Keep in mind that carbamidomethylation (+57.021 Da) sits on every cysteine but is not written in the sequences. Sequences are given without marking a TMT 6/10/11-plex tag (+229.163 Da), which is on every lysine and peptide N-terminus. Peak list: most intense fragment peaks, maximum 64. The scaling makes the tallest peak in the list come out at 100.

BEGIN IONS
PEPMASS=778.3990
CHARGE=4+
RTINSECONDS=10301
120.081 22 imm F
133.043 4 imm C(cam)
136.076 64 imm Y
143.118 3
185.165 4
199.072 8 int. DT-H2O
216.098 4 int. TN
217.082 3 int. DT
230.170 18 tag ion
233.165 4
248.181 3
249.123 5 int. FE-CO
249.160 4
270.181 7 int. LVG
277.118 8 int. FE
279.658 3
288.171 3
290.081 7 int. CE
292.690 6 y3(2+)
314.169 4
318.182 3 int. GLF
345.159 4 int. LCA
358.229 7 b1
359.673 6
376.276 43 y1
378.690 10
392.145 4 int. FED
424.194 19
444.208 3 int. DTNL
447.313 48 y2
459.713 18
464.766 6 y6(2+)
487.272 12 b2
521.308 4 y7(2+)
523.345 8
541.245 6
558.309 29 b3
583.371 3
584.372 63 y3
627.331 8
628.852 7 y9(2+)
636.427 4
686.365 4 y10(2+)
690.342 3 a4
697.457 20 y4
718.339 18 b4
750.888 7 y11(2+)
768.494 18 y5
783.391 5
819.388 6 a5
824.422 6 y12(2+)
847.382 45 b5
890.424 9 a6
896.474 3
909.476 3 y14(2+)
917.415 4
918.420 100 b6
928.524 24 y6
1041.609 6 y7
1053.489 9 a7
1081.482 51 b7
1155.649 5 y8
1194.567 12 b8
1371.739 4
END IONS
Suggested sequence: QEACEAYLVGLFEDTNLCAIHAK, probability 99%
PTMs: only the fixed ones | Theoretical neutral mass: 3109.5618 Da | Explained intensity: 85% | Backbone bonds with an ion: 21 of 22 | Protein: Histone H3.1 (H3C1, P68431) | Residues: 94-116 | Peptide ends: one end was not made by the enzyme | Order not shown by the fragments: G10-L11

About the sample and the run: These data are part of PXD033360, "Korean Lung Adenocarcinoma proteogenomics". The sample material stems from Homo sapiens. Sample conditions: material: lung tissue; clinical group: never-smoker lung adenocarcinoma without EGFR or ALK alteration; extract: tryptic peptides, high-pH reversed-phase fraction, global proteome; fraction: 12. Enzyme used for proteolysis: trypsin. Acquisition details: instrument Q Exactive, fragmentation HCD.